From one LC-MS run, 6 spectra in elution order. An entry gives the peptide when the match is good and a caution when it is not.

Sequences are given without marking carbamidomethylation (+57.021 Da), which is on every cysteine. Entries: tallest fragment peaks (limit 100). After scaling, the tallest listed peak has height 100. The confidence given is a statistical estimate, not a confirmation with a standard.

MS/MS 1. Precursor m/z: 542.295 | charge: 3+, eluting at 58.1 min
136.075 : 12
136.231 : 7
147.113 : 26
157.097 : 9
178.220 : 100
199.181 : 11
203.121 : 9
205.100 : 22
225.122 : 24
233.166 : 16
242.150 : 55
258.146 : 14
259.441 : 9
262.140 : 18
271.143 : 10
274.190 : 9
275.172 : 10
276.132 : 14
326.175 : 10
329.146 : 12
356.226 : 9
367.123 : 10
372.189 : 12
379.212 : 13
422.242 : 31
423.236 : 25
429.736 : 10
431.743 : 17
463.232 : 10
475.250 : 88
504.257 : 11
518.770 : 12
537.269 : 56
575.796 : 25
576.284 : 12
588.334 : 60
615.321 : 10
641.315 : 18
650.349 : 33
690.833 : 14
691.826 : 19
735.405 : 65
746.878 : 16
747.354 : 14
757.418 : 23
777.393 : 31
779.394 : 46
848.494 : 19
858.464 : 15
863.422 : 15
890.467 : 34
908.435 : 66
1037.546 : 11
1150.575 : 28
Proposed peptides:
1) DK[GG]YKQIFLGGVDK [0.60]
2) DKYK[GG]QIFLGGVDK [0.35]
The fragments leave the site open.
What each peak is (top candidate):
| m/z | ion |
|---|---|
| 136.08 | immonium Y |
| 147.11 | y1 |
| 262.14 | y2 |
| 329.15 | internal GGVD |
| 475.25 | y5 |
| 588.33 | y6 |
| 735.41 | y7 |
| 777.39 | b5 |
| 848.49 | y8 |
| 890.47 | b6 |
| 1037.55 | b7 |

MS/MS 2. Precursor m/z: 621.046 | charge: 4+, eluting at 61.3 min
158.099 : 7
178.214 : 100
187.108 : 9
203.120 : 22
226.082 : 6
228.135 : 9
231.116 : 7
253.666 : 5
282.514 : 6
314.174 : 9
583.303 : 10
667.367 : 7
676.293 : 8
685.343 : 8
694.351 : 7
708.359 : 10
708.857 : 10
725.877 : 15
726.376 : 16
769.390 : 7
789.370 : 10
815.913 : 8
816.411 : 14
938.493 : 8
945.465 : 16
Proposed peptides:
1) VQGVDPGCMSPDVK[GG]NSIHVGDR [0.60]
What each peak is:
| m/z | ion |
|---|---|
| 228.14 | b2 |
| 583.30 | y5 |
| 725.88 | y12²⁺ |
| 726.38 | y12²⁺+i |
| 769.39 | y13²⁺ |

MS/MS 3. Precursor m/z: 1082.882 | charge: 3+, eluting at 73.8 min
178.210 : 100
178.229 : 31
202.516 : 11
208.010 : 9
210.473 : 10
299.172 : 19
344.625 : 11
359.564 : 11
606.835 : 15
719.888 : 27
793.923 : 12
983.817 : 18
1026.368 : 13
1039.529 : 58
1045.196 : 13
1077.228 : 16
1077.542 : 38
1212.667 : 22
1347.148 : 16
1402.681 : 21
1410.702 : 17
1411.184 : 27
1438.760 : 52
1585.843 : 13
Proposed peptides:
1) NALKQETEVELYNEFPEPIK[GG]LDKNDR [0.35]
2) NALKQETEVELYNEFPEPIKLDK[GG]NDR [0.25]
The fragments leave the site open.
What each peak is (top candidate):
| m/z | ion |
|---|---|
| 299.17 | b3 |
| 606.84 | y9²⁺ |
| 719.89 | y11²⁺ |
| 1212.67 | y9 |
| 1410.70 | y22²⁺ |
| 1438.76 | y11 |
| 1585.84 | y12 |

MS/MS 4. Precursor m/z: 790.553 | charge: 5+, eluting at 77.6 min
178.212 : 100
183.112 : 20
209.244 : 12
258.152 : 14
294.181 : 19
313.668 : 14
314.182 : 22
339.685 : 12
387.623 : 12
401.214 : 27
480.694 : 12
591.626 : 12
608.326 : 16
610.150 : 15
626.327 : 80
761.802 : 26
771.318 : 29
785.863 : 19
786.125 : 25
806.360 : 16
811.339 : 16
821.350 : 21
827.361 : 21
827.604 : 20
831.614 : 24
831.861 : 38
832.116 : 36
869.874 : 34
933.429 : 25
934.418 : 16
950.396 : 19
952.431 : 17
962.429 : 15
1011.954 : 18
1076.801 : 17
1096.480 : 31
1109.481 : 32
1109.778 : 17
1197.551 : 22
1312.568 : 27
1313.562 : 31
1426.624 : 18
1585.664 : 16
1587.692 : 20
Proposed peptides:
1) AK[GG]SPQPPVEEEDEHFDDTVVCLDTYNCDLHFK [0.90]
Monoisotopic mass: 3947.7254 Da
Bond coverage: 9 of 31
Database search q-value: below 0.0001
What each peak is:
| m/z | ion |
|---|---|
| 294.18 | y2 |
| 313.67 | b5²⁺ |
| 314.18 | b2 |
| 401.21 | b3 |
| 608.33 | b5-H2O |
| 626.33 | b5 |
| 933.43 | y7 |
| 934.42 | y15-NH3²⁺ |
| 1096.48 | y8 |
| 1197.55 | y9 |
| 1312.57 | y10 |
| 1313.56 | y21-NH3²⁺ |
| 1585.66 | y12 |

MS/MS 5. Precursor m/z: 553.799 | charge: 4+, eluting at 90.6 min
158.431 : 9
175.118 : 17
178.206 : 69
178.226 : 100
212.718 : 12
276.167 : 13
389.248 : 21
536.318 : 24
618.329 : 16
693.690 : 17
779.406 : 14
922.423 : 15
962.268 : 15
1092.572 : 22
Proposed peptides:
1) KFVADGIFK[GG]AELNEFLTR [0.80]
2) K[GG]FVADGIFKAELNEFLTR [0.10]
The fragments leave the site open.
What each peak is (top candidate):
| m/z | ion |
|---|---|
| 175.12 | y1 |
| 276.17 | b2 |
| 389.25 | y3 |
| 536.32 | y4 |
| 618.33 | b6 |
| 779.41 | y6 |
| 1092.57 | y9 |

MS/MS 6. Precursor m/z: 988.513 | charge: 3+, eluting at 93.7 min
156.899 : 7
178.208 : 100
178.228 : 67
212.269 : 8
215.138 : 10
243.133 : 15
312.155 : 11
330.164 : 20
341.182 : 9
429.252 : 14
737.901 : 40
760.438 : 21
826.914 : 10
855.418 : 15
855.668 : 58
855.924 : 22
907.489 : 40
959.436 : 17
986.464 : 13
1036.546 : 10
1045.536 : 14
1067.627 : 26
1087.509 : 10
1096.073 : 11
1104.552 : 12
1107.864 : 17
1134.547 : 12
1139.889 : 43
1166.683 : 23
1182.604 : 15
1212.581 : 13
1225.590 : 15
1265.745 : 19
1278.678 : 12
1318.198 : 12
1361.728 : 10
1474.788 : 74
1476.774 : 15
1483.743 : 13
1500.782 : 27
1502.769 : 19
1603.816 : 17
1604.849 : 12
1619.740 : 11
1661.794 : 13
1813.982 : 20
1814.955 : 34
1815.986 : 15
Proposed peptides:
1) LESLSAATTFEPLEPVKDTDIQGFLK[GG] [0.65]
2) LESLSAATTFEPLEPVK[GG]DTDIQGFLK [0.20]
The fragments leave the site open.
What each peak is (top candidate):
| m/z | ion |
|---|---|
| 215.14 | a2 |
| 243.13 | b2 |
| 312.16 | b3-H2O |
| 330.16 | b3 |
| 737.90 | y12²⁺ |
| 907.49 | b17²⁺ |
| 1036.55 | y17-H2O²⁺ |
| 1045.54 | y17²⁺ |
| 1096.07 | y18²⁺ |
| 1278.68 | y10 |
| 1474.79 | y12 |
| 1603.82 | y13 |
| 1813.98 | b17 |

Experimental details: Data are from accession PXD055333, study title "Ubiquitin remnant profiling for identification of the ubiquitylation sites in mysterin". organism=Homo sapiens. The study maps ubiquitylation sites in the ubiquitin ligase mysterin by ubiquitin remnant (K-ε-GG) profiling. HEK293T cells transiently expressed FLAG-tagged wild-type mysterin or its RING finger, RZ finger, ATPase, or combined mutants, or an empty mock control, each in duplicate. Proteolysis was carried out with trypsin. Acquired on Orbitrap Fusion Lumos with HCD.